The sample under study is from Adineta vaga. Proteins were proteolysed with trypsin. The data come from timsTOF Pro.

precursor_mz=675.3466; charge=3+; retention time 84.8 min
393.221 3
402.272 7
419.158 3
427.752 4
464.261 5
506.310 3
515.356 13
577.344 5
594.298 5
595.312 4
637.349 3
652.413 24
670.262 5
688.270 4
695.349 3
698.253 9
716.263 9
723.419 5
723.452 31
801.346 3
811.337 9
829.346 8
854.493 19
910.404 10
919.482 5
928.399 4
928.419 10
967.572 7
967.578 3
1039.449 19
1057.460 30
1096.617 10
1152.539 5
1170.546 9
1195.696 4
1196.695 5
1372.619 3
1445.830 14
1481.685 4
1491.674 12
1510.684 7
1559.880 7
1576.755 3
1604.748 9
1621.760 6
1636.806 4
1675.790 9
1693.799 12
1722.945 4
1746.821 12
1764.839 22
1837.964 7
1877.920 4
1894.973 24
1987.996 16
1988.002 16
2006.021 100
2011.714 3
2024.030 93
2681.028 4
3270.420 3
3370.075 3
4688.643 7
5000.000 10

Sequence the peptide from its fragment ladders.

In neutral form, the 3+ precursor at m/z 675.3466 has a mass of 2023.018 Da.

The y ions, taken from the C-terminus, build up from water plus a proton (19.018):
y(n) 402.272: +383.254 = a gap that this step does not resolve
y(n) 515.356: +113.084 = L/I
y(n) 652.413: +137.057 = H
y(n) 723.452: +71.039 = A
y(n) 854.493: +131.041 = M
y(n) 967.578: +113.085 = L/I
y(n) 1096.617: +129.039 = E
y(n) 1195.696: +99.079 = V
y(n) 1445.830: +250.134 = a gap consistent with H + L/I
y(n) 1559.880: +114.050 = N
y(n) 1722.945: +163.065 = Y
y(n) 1837.964: +115.019 = D
y(n) 1894.973: +57.009 = G
From the final y ion to the full peptide (MH+): 129.05 = E

b series, read from the N-terminus, starting from a proton (1.007):
b(n) 716.263: +715.256 = a gap that this step does not resolve
b(n) 829.346: +113.083 = L/I
b(n) 928.419: +99.073 = V
b(n) 1057.460: +129.041 = E
b(n) 1170.546: +113.086 = L/I
b(n) 1372.619: +202.073 = a gap consistent with A + M, or D + S
b(n) 1693.799: +321.180 = a gap that this step does not resolve
b(n) 1764.839: +71.040 = A
b(n) 1877.920: +113.081 = L/I
End of the b ladder to MH+ - H2O: 128.09 = K

Across the two ladders, b 716.263 to the complement of y 1445.830: 137.06 = H
Across the two ladders, b 1693.799 to the complement of y 402.272: 71.04 = A

The sequence assigned to this spectrum is EGDYNHLVEIMAHLAAIK, and its computed mass is 2023.020 Da. The steps do not tell L from I, so the letters chosen there are not shown by the ladders.

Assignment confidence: confident
Labelled peaks: 402.27 y4+, 427.75 y8++, 464.26 NHLV internal, 515.36 y5+, 652.41 y6+, 688.27 a6+, 698.25 b6-H2O+, 716.26 b6+, 723.42 y13++, 723.45 y7+, 811.34 b7-H2O+, 829.35 b7+, 854.49 y8+, 910.40 b8-H2O+, 919.48 y16++, 928.42 b8+, 967.58 y9+, 1039.45 b9-H2O+, 1057.46 b9+, 1096.62 y10+, 1152.54 b10-H2O+, 1170.55 b10+, 1195.70 y11+, 1196.70 y11+ 13C, 1372.62 b12+, 1445.83 y13+, 1491.67 b13-H2O+, 1559.88 y14+, 1604.75 b14-H2O+, 1675.79 b15-H2O+, 1693.80 b15+, 1722.95 y15+, 1746.82 b16-H2O+, 1764.84 b16+, 1837.96 y16+, 1877.92 b17+, 1894.97 y17+, 2024.03 p+